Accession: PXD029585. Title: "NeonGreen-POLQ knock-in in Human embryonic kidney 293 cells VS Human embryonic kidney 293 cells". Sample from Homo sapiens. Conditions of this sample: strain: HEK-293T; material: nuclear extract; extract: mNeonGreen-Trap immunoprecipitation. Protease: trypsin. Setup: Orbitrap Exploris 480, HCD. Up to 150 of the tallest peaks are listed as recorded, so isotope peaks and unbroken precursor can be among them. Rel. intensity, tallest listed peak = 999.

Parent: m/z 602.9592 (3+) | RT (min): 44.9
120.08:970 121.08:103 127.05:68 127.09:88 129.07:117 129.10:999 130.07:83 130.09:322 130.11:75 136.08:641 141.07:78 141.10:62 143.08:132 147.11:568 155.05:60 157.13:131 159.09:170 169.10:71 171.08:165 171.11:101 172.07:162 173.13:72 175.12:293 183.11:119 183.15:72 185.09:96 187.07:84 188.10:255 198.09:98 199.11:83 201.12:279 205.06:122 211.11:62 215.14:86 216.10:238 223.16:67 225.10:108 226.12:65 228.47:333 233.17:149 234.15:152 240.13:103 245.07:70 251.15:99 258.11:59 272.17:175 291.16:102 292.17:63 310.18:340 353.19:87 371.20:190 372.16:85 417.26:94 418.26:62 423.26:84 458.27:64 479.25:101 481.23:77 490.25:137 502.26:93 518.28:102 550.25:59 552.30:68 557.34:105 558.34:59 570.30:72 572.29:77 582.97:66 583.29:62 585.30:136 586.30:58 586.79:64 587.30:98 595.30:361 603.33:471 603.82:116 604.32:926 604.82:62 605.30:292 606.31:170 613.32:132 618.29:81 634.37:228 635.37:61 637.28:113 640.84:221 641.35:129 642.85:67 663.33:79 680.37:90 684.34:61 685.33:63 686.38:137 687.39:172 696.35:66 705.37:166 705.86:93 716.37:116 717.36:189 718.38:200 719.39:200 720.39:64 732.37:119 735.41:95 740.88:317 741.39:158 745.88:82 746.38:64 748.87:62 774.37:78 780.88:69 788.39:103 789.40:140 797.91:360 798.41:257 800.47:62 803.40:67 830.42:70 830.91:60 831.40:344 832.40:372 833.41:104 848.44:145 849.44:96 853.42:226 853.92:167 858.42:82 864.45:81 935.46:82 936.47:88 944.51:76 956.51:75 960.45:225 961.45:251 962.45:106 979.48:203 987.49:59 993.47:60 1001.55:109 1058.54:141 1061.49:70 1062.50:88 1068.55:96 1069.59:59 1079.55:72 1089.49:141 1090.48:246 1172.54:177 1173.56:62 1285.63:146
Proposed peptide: FLRPSDDEELSFHSK
Match probability: 0.99
Runners-up: n/a
Modified residues: none | Molecular formula: C80H119N21O27 | Calculated monoisotopic mass: 1805.8584 Da | Explained intensity: 26% | Backbone bonds with an ion: 10 of 14 | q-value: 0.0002 | From protein: CWF19-like protein 2 (CWF19L2, Q2TBE0) | Residues: 368-382 | Protein's organism: Homo sapiens
Ions assigned: 129.10 y1-H2O, 120.08 immonium F, 147.11 y1, 831.40 b7, 130.09 y1-NH3, 605.30 y5, 961.45 b8 isotope, 960.45 b8, 718.38 y6, 371.20 y3, 606.31 y5 isotope, 234.15 y2, 233.17 a2, 1089.49 b9, 716.37 b6, 962.45 b8 2nd isotope, 121.08 immonium F isotope, 518.28 y4, 587.30 y5-H2O, 417.26 b3, 1062.50 a9 isotope, 353.19 y3-H2O, 130.11 y1-H2O isotope, 1061.49 a9